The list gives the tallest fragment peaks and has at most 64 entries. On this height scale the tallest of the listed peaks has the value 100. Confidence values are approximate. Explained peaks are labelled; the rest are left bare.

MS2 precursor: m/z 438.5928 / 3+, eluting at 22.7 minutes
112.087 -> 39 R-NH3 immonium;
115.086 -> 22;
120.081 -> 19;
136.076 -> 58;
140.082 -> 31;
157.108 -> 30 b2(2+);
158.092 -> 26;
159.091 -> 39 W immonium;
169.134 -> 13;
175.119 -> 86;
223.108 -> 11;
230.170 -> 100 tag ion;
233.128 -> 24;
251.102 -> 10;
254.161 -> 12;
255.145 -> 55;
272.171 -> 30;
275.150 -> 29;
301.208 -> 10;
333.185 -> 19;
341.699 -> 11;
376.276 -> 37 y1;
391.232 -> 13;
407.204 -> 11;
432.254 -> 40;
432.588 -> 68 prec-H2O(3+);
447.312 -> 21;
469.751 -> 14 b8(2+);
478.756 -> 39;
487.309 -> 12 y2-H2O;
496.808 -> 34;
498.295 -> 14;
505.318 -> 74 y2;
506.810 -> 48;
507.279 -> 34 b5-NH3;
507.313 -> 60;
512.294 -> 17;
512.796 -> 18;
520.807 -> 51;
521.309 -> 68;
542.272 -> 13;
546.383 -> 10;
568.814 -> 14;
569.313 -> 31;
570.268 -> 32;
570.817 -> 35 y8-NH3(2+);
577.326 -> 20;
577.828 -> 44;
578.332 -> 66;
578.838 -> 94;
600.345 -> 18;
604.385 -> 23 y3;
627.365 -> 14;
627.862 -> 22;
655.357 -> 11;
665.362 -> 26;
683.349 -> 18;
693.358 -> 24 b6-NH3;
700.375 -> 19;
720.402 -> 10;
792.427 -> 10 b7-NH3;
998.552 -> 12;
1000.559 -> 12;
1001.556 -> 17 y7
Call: RRPGGWVEK(tmt) (0.98)
PTMs: a TMT 6/10/11-plex tag on K9
Theoretical neutral mass: 1312.7567 Da
Mass error: -0.1 ppm
Intensity explained: 29%
Cleavages seen: 4 of 8
Observed mass: 1312.757 Da
Order taken from the database: P3-W6

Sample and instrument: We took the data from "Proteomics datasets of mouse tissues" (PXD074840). Species sampled: Mus musculus. Sample conditions: strain: C57BL/6N; sex: male and female mixed in TMT set. Proteolytic enzyme: trypsin. Peptides were fragmented with HCD and the spectra were recorded on Orbitrap Exploris 240.